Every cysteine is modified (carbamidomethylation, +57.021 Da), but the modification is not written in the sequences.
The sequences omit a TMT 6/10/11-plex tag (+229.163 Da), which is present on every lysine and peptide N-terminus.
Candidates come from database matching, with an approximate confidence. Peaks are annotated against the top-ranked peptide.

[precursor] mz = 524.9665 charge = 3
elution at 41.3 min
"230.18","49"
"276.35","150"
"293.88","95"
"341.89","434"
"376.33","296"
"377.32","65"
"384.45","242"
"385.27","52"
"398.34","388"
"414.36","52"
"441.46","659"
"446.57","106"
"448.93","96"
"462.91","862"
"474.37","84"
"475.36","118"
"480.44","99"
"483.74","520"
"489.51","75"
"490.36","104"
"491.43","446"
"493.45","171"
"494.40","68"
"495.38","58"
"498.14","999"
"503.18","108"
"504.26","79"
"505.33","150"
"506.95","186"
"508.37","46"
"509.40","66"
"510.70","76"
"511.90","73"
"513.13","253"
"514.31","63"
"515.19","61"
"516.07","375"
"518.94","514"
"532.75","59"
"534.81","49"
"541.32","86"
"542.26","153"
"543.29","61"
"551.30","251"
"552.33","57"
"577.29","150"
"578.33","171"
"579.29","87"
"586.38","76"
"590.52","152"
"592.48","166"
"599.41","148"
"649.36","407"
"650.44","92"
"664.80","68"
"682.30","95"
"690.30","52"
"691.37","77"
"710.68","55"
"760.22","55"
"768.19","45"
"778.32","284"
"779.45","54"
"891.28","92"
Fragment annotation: 276.35 [b3++], 341.89 [b4++], 376.33 [y1], 377.32 [y1 M+1], 398.34 [b5++], 414.36 [b2], 446.57 [y6++], 462.91 [b6++], 491.43 [b7++], 505.33 [y2], 518.94 [precursor-H2O+++], 534.81 [b8++], 551.30 [b3], 552.33 [b3 M+1], 590.52 [b9-H2O++], 592.48 [y3], 599.41 [b9++], 649.36 [y4], 650.44 [y4 M+1], 682.30 [b4], 778.32 [y5], 779.45 [y5 M+1]
Candidate peptides:
#1 IAHMLEGSEK (prob. 0.99)
Modified residues: only the fixed ones; Elemental formula: C63[13C]8H119N15[15N]2O20S; Backbone bonds with an ion: 8 of 9; Taxon: Homo sapiens; Residues whose order the peaks leave open: I1-A2

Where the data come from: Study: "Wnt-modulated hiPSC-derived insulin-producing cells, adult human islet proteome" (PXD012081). Species sampled: Homo sapiens. Sample details: run type: fraction series; material: hiPSC-derived pancreatic endocrine cells and adult pancreatic islets (mixed in TMT pool); extract: basic pH reversed-phase peptide fraction. Protein cleavage by trypsin. Measured on Orbitrap Fusion (CID). The fragment scans are low resolution (about ±0.5 m/z).